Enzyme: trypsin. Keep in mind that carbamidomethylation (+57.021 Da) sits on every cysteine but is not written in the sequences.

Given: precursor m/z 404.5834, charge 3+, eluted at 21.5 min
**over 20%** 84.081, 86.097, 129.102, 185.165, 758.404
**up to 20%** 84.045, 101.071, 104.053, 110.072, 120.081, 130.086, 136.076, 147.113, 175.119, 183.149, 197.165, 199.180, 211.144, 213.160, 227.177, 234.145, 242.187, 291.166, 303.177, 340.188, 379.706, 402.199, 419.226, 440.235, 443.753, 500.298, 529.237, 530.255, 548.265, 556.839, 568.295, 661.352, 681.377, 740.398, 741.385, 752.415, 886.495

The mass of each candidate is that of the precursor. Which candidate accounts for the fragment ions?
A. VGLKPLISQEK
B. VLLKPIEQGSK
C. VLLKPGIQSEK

Final answer: B, VLLKPIEQGSK. A count of matched b and y ions gives 2 for A, 13 for B and 9 for C.

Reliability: 99%
Identified fragments: 147.113 is y1, 234.145 is y2, 291.166 is y3, 419.226 is y4, 548.265 is y5, 661.352 is y6, 758.404 is y7, 379.706 is y7++, 886.495 is y8, 443.753 is y8++, 500.298 is y9++, 556.839 is y10++, 213.160 is b2, 129.102 is y1-H2O, 130.086 is y1-NH3, 402.199 is y4-NH3, 530.255 is y5-H2O, 740.398 is y7-H2O, 741.385 is y7-NH3, 185.165 is a2, 183.149 is int PI-CO, 199.180 is int LL-CO, 211.144 is int PI, 227.177 is int LL, 242.187 is int LK, 340.188 is int PIE, 84.045 is E-H2O immonium, 84.081 is K-NH3 immonium, 86.097 is L/I immonium, 101.071 is Q immonium
Likely also present: MDREQVVALQHQR (4+), giving 175.119 is y1, 303.177 is y2, 440.235 is y3, 568.295 is y4, 681.377 is y5, 752.415 is y6